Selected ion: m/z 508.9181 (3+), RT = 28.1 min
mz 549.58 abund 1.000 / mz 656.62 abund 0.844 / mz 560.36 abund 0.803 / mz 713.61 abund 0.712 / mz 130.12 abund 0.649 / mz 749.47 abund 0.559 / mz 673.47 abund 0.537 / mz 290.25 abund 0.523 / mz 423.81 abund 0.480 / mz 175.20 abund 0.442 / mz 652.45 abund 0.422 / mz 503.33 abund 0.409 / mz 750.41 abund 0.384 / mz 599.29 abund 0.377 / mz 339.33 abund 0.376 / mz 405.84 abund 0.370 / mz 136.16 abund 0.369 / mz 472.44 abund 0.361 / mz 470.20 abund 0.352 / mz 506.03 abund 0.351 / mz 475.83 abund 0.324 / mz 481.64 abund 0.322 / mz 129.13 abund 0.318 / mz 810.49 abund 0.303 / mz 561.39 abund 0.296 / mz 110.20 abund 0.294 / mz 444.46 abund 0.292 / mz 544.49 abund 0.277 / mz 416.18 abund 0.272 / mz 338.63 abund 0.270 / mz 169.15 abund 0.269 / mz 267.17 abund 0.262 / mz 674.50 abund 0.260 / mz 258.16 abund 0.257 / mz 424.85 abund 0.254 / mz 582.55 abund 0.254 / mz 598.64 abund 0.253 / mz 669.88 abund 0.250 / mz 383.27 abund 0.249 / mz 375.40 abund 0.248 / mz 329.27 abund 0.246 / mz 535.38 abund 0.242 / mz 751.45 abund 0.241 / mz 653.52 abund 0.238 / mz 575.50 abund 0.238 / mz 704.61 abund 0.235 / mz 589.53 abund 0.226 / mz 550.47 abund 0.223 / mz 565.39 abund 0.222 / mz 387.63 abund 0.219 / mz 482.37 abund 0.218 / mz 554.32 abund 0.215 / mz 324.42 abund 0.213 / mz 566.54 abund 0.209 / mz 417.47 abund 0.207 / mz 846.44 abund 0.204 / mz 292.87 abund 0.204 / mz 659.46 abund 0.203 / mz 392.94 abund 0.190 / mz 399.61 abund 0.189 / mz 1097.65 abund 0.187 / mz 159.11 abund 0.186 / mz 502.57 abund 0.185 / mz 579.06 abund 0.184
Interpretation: VNDVSAEHEQALGR
Confidence: high
Alternatives: -
Molecular formula: C62H101N21O24
Calculated monoisotopic mass: 1523.7328 Da
Mass error: -0.2 ppm
Intensity explained: 37%
Backbone bonds with an ion: 11 of 13
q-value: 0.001
Cleavage: one end was not made by the enzyme
Residues whose order the peaks leave open: A11-G13
Annotated peaks:
549.58,y10^2
656.62,y12^2
713.61,y13^2
673.47,y6
175.20,y1
503.33,precursor-H2O^3
599.29,y11^2
405.84,y7^2
470.20,y8^2
506.03,y9^2
810.49,y7
110.20,imm. H
544.49,y5
416.18,y4
674.50,y6 isotope
329.27,b3
704.61,y13-H2O^2
482.37,b9-H2O^2
1097.65,y10

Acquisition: Proteins were cut into peptides with trypsin. Setup: Orbitrap Fusion, HCD. Fragments were measured at unit resolution, so match them within 0.5 m/z.